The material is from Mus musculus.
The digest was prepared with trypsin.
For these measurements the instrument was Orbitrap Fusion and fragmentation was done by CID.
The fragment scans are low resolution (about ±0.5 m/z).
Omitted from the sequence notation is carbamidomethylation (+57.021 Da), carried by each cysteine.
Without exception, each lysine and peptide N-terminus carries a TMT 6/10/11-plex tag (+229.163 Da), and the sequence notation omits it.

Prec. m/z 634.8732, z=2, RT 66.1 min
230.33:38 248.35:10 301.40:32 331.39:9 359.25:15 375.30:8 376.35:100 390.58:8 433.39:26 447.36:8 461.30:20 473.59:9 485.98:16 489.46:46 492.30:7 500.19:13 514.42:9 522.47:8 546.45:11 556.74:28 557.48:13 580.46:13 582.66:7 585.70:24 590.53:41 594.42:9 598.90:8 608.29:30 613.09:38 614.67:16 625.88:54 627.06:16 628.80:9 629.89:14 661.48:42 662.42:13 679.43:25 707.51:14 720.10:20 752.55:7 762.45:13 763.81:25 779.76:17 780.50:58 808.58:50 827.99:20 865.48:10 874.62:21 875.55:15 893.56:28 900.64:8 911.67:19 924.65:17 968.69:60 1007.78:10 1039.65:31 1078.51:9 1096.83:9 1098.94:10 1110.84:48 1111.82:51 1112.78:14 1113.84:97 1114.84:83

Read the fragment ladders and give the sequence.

The precursor's neutral mass is 1267.732 Da, given m/z 634.8732 and charge 2+.

y series read C-terminus first; origin at water plus a proton (19.018):
y1 376.35: +357.33 = K(+229.16)
y2 489.46: +113.11 = L/I
y3 590.53: +101.07 = T
y4 661.48: +70.95 = A
y5 808.58: +147.10 = F
y6 968.69: +160.11 = C(+57.02)
What is left from the last y ion to MH+: 300.05 = A with the terminal +229.16

b series, reading in from the N-terminus, initial value a proton (1.007):
b1 301.40: +300.39 = A with the terminal +229.16
b2 461.30: +159.90 = C(+57.02)
b3 608.29: +146.99 = F
b4 679.43: +71.14 = A
b5 780.50: +101.07 = T
b6 893.56: +113.06 = L/I
Step from the final b ion to the whole peptide (MH+ - H2O): 357.17 = K(+229.16)

The peptide comes out as ACFATIK, calculated mass 1267.736 Da. The masses do not tell L from I, so that choice is not read from the ladders.

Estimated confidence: high
Ions assigned: y1 376.35 | y6 968.69 | b5 780.50 | parent-H2O(2+) 625.88 | y5 808.58 | y2 489.46 | y4 661.48 | y3 590.53 | b1 301.40 | b3 608.29 | b6 893.56 | a2 433.39 | b4 679.43 | b2 461.30 | a3 580.46 | y4 13C 662.42 | b5-H2O 762.45 | y4(2+) 331.39 | a5 752.55